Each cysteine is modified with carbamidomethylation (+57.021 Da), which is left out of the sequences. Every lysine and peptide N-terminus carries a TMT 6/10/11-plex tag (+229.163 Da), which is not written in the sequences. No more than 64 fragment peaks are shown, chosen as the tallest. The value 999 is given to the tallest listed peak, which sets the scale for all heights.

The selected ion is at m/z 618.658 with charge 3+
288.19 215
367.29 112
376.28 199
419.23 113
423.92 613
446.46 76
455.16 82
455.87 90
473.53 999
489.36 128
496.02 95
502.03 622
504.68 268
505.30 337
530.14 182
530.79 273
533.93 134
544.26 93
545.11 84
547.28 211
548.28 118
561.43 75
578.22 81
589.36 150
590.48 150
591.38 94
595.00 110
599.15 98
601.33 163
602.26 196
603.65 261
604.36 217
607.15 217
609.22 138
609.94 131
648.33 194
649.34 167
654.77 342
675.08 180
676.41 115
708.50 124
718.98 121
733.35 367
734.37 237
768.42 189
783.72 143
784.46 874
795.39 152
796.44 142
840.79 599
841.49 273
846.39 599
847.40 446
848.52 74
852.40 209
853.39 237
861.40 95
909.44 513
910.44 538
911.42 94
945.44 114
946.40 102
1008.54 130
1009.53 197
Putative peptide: SNNMGIVGGFTQMIR - 99%
Calculated mass: 1852.9491 Da; Protein's organism: Homo sapiens
Fragment annotation: {"y2": 288.19, "y3": 419.23, "y8-H2O²⁺": 446.46, "y8²⁺": 455.16, "b7²⁺": 473.53, "b8²⁺": 502.03, "y9²⁺": 504.68, "y4": 547.28, "y10²⁺": 561.43, "y5": 648.33, "b11²⁺": 654.77, "b4": 676.41, "b5": 733.35, "y6": 795.39, "b14²⁺": 840.79, "b6": 846.39, "y7": 852.40, "y8": 909.44, "b7": 945.44, "y9": 1008.54}

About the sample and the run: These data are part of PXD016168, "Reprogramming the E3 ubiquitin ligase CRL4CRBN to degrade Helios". The analysed material came from Homo sapiens. Sample conditions: run type: fraction series; strain: Jurkat; material: cells; health: T-cell acute lymphoblastic leukemia cell line; time: 4 hours; tmt channels: vehicle (DMSO) x3, ALV1 1 µM, ALV2 1 µM; fraction: 5. The protein sample was treated with trypsin for digestion. Mass spectrometer: Orbitrap Fusion Lumos. Fragmentation method: CID. Expect fragment mass errors of up to 0.5 m/z.